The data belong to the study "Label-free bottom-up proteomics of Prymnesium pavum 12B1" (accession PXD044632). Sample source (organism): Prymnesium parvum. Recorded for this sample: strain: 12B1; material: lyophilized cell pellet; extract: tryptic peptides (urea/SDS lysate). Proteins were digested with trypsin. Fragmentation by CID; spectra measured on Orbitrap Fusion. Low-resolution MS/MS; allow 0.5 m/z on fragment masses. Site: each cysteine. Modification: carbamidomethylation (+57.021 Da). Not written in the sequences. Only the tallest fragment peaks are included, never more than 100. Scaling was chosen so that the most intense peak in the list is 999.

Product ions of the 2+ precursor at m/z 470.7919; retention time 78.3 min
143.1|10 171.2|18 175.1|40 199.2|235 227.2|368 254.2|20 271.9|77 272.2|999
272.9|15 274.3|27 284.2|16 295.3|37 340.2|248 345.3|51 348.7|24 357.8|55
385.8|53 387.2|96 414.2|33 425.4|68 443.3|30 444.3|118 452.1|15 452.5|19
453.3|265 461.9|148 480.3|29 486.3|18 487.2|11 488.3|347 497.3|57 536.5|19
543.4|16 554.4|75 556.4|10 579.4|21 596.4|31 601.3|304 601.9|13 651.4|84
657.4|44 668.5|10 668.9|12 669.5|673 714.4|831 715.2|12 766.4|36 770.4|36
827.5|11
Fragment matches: 175.1 y1 +R, 272.2 y2 +P, 387.2 y3 +D, 488.3 y4 +T, 601.3 y5 +L, 714.4 y6 +L, 357.8 y6++, 414.2 y7++ +L, 227.2 b2 +LL, 340.2 b3 +L, 453.3 b4 +L, 554.4 b5 +T, 669.5 b6 +D, 766.4 b7 +P, 348.7 y6-H2O++, 651.4 b6-H2O, 199.2 a2, 425.4 a4, 461.9 precursor-H2O++, 715.2 y6 iso1
Best candidate: LLLLTDPR (99%)
Formula: C43H77N11O12
Theoretical neutral mass: 939.5753 Da
Mass error: -6.4 ppm
Cleavages seen: 7 of 7
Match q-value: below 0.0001
Residues whose order the peaks leave open: none